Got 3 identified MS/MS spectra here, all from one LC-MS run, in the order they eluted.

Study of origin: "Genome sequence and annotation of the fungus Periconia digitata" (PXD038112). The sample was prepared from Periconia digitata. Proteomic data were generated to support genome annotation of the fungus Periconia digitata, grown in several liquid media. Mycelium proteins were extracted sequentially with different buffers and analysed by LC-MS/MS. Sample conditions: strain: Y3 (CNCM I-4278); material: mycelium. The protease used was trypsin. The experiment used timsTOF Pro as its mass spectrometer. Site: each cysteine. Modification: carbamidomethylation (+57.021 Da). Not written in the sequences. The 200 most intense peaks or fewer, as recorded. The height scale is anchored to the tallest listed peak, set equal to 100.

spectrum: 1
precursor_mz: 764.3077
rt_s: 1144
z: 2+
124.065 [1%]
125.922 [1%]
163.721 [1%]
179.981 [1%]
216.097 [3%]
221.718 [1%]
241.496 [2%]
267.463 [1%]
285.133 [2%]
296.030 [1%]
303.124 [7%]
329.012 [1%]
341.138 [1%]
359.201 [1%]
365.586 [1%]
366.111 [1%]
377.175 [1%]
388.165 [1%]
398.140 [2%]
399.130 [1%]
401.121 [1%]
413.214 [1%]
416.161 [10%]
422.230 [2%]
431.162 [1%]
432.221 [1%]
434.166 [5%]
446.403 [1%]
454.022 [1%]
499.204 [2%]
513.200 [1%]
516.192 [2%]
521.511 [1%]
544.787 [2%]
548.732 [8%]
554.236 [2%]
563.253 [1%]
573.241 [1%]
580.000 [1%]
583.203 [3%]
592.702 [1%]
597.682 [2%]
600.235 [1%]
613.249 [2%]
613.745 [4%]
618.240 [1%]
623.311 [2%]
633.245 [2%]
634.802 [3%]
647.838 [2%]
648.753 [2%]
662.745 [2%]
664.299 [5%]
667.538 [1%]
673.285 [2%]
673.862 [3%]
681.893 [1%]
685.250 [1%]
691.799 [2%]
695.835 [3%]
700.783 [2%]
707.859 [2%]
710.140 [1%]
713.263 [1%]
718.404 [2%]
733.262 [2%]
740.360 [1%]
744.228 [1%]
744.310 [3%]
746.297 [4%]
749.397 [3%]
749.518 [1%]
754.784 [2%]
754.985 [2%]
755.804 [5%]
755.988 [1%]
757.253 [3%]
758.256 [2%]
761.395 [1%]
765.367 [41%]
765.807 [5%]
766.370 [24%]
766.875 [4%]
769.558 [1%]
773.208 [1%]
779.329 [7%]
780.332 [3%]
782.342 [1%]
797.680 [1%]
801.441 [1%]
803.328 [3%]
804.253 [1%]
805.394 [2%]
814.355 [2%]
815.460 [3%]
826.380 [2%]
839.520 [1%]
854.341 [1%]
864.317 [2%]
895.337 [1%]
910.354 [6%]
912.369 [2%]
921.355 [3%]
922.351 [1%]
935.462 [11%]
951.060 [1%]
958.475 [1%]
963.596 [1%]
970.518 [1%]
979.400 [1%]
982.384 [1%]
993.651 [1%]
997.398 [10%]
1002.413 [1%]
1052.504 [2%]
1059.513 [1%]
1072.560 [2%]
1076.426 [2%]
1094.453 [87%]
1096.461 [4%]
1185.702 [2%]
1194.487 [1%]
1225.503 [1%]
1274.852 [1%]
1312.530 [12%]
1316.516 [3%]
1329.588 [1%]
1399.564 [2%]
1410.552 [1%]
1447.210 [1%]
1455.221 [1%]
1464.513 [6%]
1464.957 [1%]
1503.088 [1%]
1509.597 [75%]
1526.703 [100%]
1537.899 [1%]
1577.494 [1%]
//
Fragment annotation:
- 1094.453: y9
- 1312.530: y11
- 997.398: y8
- 416.161: b4-H2O
- 779.329: y6
- 303.124: b3
- 910.354: y7
- 755.804: p-NH3++
- 664.299: y5
- 434.166: b4
- 216.097: b2
- 780.332: y6 isotope
- 1076.426: y9-H2O
- 1399.564: y12
- 613.249: y10++
- 864.317: b8
- 499.204: y8++
- 1225.503: y10
- 563.253: y4
- 618.240: b6
- 600.235: b6-H2O
- 432.221: y3
- 513.200: b5-H2O
- 979.400: y8-H2O
Peptide: QSSMPSMDTMQER - almost certain, 99%
Precursor error: -10.1 ppm
Intensity explained: 30%
From protein: Uncharacterized protein (PDIGIT_LOCUS1308, A0A9W4XPW7)
Position in protein: 108-120

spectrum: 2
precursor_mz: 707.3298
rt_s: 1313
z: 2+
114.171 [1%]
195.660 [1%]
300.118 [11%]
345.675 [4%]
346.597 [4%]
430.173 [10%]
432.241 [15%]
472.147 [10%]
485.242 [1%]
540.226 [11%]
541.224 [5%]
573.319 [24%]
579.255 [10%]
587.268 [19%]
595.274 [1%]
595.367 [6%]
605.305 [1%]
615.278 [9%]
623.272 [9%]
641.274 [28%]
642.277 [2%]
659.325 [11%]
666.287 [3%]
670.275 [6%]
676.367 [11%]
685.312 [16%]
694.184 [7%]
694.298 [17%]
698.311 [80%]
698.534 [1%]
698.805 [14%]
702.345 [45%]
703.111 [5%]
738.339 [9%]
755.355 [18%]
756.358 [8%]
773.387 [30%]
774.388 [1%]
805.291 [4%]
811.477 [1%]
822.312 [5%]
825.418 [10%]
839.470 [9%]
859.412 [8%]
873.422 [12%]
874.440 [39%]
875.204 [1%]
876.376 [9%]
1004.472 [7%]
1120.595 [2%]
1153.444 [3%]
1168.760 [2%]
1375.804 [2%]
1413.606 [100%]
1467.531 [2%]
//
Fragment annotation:
- 702.345: y6
- 874.440: y8
- 773.387: y7
- 641.274: b6
- 573.319: y5
- 694.298: b7-H2O
- 685.312: y6-NH3
- 540.226: b5
- 623.272: b6-H2O
- 642.277: b6 isotope
- 774.388: y7 isotope
- 485.242: y4-NH3
- 595.274: y11++
Peptide: [Gln->pyro-Glu]-QLADETAEAAQQR - highly likely, 90%
Precursor error: -5.8 ppm
Intensity explained: 33%
From protein: Cell polarity protein (PDIGIT_LOCUS10827, A0A9W4XN58)
Position in protein: 828-840

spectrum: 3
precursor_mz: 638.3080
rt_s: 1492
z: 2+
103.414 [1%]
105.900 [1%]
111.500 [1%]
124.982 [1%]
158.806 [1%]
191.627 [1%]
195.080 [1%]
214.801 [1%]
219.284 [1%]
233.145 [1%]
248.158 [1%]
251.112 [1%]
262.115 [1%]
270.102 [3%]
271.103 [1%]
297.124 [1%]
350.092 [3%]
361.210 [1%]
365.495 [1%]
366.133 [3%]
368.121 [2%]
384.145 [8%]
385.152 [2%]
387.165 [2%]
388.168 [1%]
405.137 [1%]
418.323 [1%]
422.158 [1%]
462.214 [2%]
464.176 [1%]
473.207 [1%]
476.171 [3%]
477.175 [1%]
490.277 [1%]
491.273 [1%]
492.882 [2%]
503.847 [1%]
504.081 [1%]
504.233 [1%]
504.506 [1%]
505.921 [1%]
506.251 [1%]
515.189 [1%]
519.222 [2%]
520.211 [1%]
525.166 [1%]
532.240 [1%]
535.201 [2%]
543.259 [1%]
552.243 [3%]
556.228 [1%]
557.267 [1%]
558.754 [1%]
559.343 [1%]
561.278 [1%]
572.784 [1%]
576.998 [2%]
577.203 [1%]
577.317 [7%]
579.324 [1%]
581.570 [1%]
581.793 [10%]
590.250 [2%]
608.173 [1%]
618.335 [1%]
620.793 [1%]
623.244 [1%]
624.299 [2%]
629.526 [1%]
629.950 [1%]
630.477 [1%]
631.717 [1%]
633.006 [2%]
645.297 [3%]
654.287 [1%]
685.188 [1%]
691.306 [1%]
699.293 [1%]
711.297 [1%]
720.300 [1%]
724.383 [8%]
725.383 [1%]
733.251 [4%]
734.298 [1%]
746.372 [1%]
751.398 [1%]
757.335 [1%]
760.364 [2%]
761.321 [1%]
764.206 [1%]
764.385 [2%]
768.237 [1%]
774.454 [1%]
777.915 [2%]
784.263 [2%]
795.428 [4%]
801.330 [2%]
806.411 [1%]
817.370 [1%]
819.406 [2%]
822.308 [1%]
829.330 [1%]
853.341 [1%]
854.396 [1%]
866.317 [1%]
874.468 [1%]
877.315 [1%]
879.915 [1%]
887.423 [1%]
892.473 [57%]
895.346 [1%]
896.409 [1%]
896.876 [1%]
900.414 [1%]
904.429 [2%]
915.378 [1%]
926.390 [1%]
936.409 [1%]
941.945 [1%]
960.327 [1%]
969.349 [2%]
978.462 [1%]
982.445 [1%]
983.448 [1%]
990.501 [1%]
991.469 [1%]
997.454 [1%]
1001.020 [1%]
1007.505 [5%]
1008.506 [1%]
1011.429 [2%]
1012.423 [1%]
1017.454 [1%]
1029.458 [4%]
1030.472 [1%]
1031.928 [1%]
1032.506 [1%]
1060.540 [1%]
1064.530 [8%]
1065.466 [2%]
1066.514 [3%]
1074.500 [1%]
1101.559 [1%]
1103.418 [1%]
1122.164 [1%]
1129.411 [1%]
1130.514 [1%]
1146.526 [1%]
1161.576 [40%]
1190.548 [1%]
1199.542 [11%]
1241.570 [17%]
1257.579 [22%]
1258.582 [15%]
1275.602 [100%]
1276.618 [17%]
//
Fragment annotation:
- 892.473: y8
- 1161.576: y11
- 724.383: y6
- 1064.530: y10
- 384.145: b4
- 577.317: y5
- 1007.505: y9
- 795.428: y7
- 552.243: b6
- 366.133: b4-H2O
- 1011.429: b10-NH3
- 385.152: b4 isotope
- 725.383: y6 isotope
- 874.468: y8-H2O
- 1008.506: y9 isotope
- 532.240: internal-PAFSE
- 248.158: y2
- 915.378: b9
- 251.112: b3-H2O
- 572.784: y11-NH3++
- 464.176: b5-NH3
- 490.277: y4
Peptide: NPGDPAFSELTK - almost certain, 99%
Precursor error: -10.1 ppm
Intensity explained: 32%
From protein: Survival factor 1 (PDIGIT_LOCUS5587, A0A9W4UCP5)
Position in protein: 31-42